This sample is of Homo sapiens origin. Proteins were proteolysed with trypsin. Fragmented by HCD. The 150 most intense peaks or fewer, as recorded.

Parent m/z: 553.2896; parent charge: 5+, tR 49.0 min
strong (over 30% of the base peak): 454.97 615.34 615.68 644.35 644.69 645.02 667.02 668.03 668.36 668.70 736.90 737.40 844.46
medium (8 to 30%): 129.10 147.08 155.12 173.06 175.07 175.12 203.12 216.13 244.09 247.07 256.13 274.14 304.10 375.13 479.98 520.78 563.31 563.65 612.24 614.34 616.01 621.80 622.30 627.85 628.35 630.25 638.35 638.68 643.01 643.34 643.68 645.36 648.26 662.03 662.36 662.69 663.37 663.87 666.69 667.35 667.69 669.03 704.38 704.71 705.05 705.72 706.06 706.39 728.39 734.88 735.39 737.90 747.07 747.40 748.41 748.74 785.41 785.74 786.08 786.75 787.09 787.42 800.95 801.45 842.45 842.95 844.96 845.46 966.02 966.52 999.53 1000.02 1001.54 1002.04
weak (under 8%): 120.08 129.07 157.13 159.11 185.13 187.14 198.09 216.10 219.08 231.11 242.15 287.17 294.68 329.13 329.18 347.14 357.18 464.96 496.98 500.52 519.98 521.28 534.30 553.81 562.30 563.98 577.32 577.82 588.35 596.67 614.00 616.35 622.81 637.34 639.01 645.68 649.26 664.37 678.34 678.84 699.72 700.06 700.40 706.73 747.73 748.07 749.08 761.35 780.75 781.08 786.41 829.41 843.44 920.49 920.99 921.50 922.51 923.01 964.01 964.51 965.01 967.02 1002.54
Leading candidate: SSVMDGAIASGVSKFATLSLHDRKER
Conf.: confident, 99%
Next best: -
Mods: none
Elemental formula: C117H196N36O39S
Calculated monoisotopic mass: 2761.4181 Da
Precursor error: -2.3 ppm
Bonds covered: 15 of 25
From protein: WD repeat-containing protein 20 (WDR20, Q8TBZ3)
Observed mass: 2761.412 Da
Ions assigned: 120.08 F immonium, 129.07 int(GA), 147.08 a2, 157.13 int(AI-CO), 173.06 int(DG), 175.07 b2, 175.12 y1, 185.13 int(AI), 198.09 int(ASG-H2O), 203.12 int(VM-CO), 216.10 int(ASG), 216.13 int(SK), 219.08 int(MD-CO), 231.11 int(VM), 242.15 int(GAI), 244.09 int(DGA), 247.07 int(MD), 256.13 b3-H2O, 274.14 b3, 294.68 y4++, 304.10 int(MDG), 329.18 int(IASG), 357.18 int(DGAI), 375.13 int(MDGA), 520.78 y8++, 521.28 y8++ isotope, 534.30 y13+++, 563.31 y14+++, 563.65 y14+++ isotope, 563.98 y14+++ 2nd isotope, 577.32 y9++, 577.82 y9++ isotope, 588.35 y4, 615.34 y16+++, 615.68 y16+++ isotope, 616.01 y16+++ 2nd isotope, 616.35 y16+++ 3rd isotope, 627.85 y10++, 628.35 y10++ isotope, 630.25 b7-H2O, 644.35 y17+++, 644.69 y17+++ isotope, 645.02 y17+++ 2nd isotope, 645.36 y17+++ 3rd isotope, 648.26 b7, 649.26 b7 isotope, 663.37 y11++, 663.87 y11++ isotope, 664.37 y11++ 2nd isotope, 668.03 y18+++, 668.36 y18+++ isotope, 668.70 y18+++ 2nd isotope, 669.03 y18+++ 3rd isotope, 728.39 y12-NH3++, 736.90 y12++, 737.40 y12++ isotope, 737.90 y12++ 2nd isotope, 761.35 b8, 800.95 y13++, 801.45 y13++ isotope, 844.46 y14++, 844.96 y14++ isotope, 845.46 y14++ 2nd isotope, 922.51 y16++, 923.01 y16++ isotope, 966.02 y17++, 966.52 y17++ isotope, 967.02 y17++ 2nd isotope, 1001.54 y18++, 1002.04 y18++ isotope, 1002.54 y18++ 2nd isotope